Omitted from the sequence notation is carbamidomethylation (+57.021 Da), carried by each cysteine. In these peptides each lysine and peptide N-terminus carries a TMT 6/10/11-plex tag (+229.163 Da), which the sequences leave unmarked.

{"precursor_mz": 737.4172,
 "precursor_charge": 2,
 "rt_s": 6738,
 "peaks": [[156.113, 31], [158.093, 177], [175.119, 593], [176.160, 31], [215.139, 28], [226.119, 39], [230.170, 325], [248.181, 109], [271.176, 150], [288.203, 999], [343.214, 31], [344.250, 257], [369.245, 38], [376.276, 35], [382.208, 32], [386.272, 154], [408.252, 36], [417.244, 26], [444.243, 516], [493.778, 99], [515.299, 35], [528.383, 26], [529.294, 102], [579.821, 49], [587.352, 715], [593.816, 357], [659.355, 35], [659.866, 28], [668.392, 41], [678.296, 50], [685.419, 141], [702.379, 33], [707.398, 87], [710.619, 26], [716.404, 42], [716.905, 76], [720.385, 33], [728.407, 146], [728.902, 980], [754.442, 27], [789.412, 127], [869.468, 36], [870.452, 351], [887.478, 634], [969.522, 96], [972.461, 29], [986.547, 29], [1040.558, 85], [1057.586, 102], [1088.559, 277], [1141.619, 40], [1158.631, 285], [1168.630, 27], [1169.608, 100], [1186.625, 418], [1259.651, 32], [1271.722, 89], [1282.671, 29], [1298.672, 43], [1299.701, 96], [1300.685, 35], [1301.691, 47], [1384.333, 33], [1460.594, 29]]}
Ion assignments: 175.12 y(1), 288.20 y(2), 417.24 y(3), 587.35 y(5), 702.38 y(6), 789.41 y(7), 1088.56 y(10), 386.27 b(1), 685.42 b(4), 887.48 b(6), 444.24 b(6)(2+), 986.55 b(7), 493.78 b(7)(2+), 1057.59 b(8), 529.29 b(8)(2+), 1186.63 b(9), 593.82 b(9)(2+), 1299.70 b(10), 158.09 y(1)-17, 271.18 y(2)-17, 668.39 b(4)-17, 754.44 b(5)-18, 869.47 b(6)-18, 870.45 b(6)-17, 969.52 b(7)-17, 1040.56 b(8)-17, 1169.61 b(9)-17, 528.38 a(3), 1158.63 a(9), 1271.72 a(10), 728.41 precursor-18(2+), 728.90 precursor-17(2+), 230.17 tag ion
Suggested sequence: RGLESDVAELR
Certainty: 99%
Not ruled out: none
PTMs: only the fixed ones
Formula: C59[13C]4H109N18[15N]O21
Theoretical neutral mass: 1472.8150 Da
Share of listed intensity explained: 85%
Cleavages seen: 8 of 10
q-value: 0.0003
Neutral mass: 1472.820 Da
Stretches of unproven order: G2-E4

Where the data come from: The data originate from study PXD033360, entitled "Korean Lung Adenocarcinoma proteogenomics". Sample source (organism): Homo sapiens. Proteolysis was carried out with trypsin. MS2 spectra: HCD, acquired on Q Exactive.